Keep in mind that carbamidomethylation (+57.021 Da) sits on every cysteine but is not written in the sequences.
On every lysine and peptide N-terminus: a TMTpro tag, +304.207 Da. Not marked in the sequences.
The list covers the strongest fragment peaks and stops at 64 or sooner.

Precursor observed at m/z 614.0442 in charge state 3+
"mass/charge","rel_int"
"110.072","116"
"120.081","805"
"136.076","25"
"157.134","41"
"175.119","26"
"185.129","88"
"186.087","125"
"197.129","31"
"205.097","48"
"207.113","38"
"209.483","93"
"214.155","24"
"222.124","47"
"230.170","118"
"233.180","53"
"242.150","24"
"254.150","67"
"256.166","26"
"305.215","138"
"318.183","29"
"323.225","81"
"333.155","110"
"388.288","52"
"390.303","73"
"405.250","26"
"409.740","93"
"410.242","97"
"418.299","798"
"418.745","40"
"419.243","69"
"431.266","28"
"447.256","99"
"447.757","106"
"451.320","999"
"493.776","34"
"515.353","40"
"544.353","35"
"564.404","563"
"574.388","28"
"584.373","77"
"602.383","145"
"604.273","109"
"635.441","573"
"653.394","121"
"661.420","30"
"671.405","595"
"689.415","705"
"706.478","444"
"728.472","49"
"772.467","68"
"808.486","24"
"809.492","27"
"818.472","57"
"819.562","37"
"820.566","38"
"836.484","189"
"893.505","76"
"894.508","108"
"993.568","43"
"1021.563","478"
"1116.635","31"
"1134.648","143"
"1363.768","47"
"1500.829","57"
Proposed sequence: LPSSFGQLAALK (high, 99%)
Elemental formula: C73[13C]14H144N16[15N]4O22 | Error: -0.4 ppm | Cleavages seen: 11 of 11 | Organism: Python bivittatus | Measured neutral mass: 1839.111 Da | Residues whose order the peaks leave open: none
Explained peaks: y1 (451.320) | y2 (564.404) | y3 (635.441) | y4 (706.478) | y5 (819.562) | b1 (418.299) | b2 (515.353) | b3 (602.383) | b4 (689.415) | b5 (836.484) | b6 (893.505) | b7 (1021.563) | b8 (1134.648) | b3-H2O (584.373) | b4-H2O (671.405) | b5-H2O (818.472) | b8-H2O (1116.635) | a1 (390.303) | a3 (574.388) | a4 (661.420) | a5 (808.486) | a7 (993.568) | LA-CO internal (157.134) | LA internal (185.129) | GQ internal (186.087) | FG internal (205.097) | QL-CO internal (214.155) | QL internal (242.150) | LAA internal (256.166) | FGQ internal (333.155) | PSSFGQ internal (604.273) | imm(F) (120.081) | cleaved tag (305.215) | y5 isotope (820.566)

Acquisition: Biological source: Python bivittatus. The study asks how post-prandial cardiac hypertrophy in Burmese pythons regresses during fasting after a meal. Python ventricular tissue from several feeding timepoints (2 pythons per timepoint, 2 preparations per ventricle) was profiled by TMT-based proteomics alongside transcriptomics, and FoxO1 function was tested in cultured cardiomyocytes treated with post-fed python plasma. Sample details: material: heart ventricle tissue; mixed: pooled feeding timepoints (TMT multiplex). Enzyme: trypsin. The data come from Q Exactive HF-X. The software merged each recognised isotope cluster into one peak at charge 1.